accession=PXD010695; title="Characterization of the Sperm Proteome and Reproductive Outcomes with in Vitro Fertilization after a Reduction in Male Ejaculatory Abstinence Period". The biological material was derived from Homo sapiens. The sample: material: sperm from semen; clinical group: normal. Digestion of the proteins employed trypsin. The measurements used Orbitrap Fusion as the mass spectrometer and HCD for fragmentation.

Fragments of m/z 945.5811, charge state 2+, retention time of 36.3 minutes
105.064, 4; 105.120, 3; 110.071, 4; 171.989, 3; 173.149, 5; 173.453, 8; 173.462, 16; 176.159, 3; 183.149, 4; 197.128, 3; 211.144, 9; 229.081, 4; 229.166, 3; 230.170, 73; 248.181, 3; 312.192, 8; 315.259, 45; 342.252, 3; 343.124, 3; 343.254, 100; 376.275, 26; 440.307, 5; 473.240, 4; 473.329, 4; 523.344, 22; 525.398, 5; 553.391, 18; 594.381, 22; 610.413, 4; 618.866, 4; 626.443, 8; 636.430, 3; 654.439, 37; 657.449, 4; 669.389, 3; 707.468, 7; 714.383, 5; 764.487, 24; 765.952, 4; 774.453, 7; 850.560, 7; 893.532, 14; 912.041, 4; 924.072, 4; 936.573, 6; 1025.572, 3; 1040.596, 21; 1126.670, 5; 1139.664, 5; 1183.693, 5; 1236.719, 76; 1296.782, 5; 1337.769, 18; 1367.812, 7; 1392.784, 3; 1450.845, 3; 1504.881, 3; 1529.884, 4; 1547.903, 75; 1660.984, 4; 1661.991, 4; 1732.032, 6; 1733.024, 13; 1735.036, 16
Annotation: 376.28 is y1 +K(tmt), 523.34 is y2 +F, 594.38 is y3 +A, 707.47 is y4 +L, 764.49 is y5 +G, 893.53 is y6 +E, 1040.60 is y7 +F, 1139.66 is y8 +V, 1236.72 is y9 +P, 618.87 is y9^2+, 1337.77 is y10 +T, 669.39 is y10^2+, 1450.85 is y11 +L, 1547.90 is y12 +P, 774.45 is y12^2+, 343.25 is b1 +(tmt)-L, 440.31 is b2 +P, 553.39 is b3 +L, 654.44 is b4 +T, 850.56 is b6 +PV, 1126.67 is b8 +FE, 1183.69 is b9 +G, 1296.78 is b10 +L, 1367.81 is b11 +A, 1529.88 is y12-H2O, 636.43 is b4-H2O, 315.26 is a1, 525.40 is a3, 626.44 is a4, 936.57 is precursor-H2O^2+, 183.15 is int. PL-CO, 197.13 is int. PV, 211.14 is int. PL, 312.19 is int. PLT, 473.24 is int. PVFE, 230.17 is whole tag
Proposed peptides:
#1 (tmt)-LPLTPVFEGLAFK(tmt), 99%
Modifications: a TMT 6/10/11-plex tag on the N-terminus and a TMT 6/10/11-plex tag on K13; Elemental formula: C87[13C]8H150N16[15N]2O21; Monoisotopic mass: 1889.1432 Da; Matched intensity: 83%; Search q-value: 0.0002; Protein's organism: Homo sapiens; Neutral mass: 1889.148 Da